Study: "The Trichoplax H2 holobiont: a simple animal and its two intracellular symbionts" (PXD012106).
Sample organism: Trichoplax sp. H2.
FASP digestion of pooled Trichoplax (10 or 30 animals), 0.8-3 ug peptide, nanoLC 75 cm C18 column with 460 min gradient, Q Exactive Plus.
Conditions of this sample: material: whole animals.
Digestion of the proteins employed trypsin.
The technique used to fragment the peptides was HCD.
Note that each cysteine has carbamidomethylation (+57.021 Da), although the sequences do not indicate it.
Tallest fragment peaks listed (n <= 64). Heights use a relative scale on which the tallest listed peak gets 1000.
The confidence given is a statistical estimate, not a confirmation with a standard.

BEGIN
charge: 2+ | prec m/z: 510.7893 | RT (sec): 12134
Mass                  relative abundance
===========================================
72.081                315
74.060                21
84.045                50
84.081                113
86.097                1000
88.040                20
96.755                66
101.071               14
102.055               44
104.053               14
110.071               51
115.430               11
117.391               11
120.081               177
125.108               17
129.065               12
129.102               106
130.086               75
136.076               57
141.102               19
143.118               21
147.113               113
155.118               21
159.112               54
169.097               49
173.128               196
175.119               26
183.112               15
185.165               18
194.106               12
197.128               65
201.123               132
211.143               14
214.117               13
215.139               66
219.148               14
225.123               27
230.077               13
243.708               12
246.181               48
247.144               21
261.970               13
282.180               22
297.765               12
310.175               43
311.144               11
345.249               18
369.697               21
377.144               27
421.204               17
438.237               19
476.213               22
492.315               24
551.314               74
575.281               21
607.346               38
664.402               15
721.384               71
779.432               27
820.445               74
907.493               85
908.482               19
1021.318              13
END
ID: LSVNDFVVK
Certainty: high, 99%
Chemical formula: C47H77N11O14; Share of listed intensity explained: 72%; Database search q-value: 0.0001; Source protein: Acetyltransferase component of pyruvate dehydrogenase complex (TRIADDRAFT_50632, B3S488); Observed mass: 1019.564 Da
Assigned peaks:
y1	147.113
y2	246.181
y3	345.249
y4	492.315
y5	607.346
y6	721.384
y7	820.445
y8	907.493
b2	201.123
y1-H2O	129.102
y1-NH3	130.086
b2-H2O	183.112
b3-H2O	282.180
a2	173.128
internal-VN	214.117
internal-FV-CO	219.148
internal-ND	230.077
internal-FV	247.144
internal-NDF	377.144
internal-VNDF	476.213
imm V	72.081
imm K-NH3	84.081
imm L/I	86.097
imm D	88.040
imm F	120.081